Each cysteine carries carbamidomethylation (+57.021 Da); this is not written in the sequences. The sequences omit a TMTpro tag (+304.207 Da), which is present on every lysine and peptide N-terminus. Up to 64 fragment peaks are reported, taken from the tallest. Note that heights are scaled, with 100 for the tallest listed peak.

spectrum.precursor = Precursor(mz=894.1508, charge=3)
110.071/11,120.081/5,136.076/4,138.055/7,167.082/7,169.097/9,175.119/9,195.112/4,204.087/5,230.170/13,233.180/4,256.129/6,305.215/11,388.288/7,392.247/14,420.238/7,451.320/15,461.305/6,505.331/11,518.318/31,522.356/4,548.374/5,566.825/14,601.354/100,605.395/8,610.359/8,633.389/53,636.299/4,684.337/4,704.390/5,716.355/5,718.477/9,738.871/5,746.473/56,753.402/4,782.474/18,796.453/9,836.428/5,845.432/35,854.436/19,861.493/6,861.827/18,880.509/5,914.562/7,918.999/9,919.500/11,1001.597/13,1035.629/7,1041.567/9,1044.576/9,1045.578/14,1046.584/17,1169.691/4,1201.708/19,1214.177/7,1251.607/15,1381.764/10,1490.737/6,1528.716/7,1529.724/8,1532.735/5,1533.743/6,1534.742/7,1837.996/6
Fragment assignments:
- 451.320: y1
- 782.474: y4
- 1035.629: y6
- 518.318: y6++
- 392.247: b1
- 505.331: b2
- 633.389: b3
- 746.473: b4
- 914.562: b6
- 1001.597: b7
- 1169.691: b9
- 1381.764: b11
- 1201.708: y8-H3PO4
- 601.354: y8-H3PO4++
- 918.999: y15-H3PO4++
- 605.395: a3
- 718.477: a4
- 861.493: precursor-H3PO4+++
- 169.097: internal-PA
- 256.129: internal-PAS
- 136.076: imm. Y
- 305.215: cleaved tag
- 919.500: y15-H3PO4++ isotope
Rank 1: SLQLPASPAPDPS(ph)PRPAYK - 98%
Error: +0.9 ppm | Source protein: Pleckstrin homology domain-containing family A member 6 (PLEKHA6, Q9Y2H5) | Residues whose order the peaks leave open: P5-A6, P8-A9, P10-D11, P12-S13, P14-R15, P16-Y18

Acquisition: In terms of species, the sample is from Homo sapiens. The sample was digested using trypsin. Spectra were acquired by HCD fragmentation; the instrument was Orbitrap Exploris 480.